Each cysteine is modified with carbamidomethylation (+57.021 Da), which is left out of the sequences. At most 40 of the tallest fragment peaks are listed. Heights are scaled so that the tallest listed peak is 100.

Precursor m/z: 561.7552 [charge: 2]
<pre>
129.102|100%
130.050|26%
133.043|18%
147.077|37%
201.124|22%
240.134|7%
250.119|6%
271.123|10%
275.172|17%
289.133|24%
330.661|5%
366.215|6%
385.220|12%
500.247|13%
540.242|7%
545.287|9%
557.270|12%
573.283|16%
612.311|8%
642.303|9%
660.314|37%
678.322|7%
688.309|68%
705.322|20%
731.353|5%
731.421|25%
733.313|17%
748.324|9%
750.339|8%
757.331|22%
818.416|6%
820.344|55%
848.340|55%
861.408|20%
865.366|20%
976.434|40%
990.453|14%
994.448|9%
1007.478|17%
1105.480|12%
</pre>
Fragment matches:
688.309 → b6
848.340 → b7
820.344 → a7
976.434 → b8
660.314 → a6
147.077 → y1
130.050 → y1-NH3
289.133 → int. CK
201.124 → a2
133.043 → imm C(cam)
1007.478 → y8
275.172 → y2
990.453 → y8-NH3
500.247 → b4
557.270 → b5
385.220 → b3
540.242 → b5-NH3
Peptide: DIRDGMCKQ
P(correct): 0.99
Modified residues: only the fixed ones
Calculated mass: 1121.4958 Da
Precursor error: +0.1 ppm
Neutral mass: 1121.496 Da
Specificity: one end was not made by the enzyme
Order not shown by the fragments: I2-R3

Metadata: This one is from Caenorhabditis elegans. Proteolysis was carried out with chymotrypsin.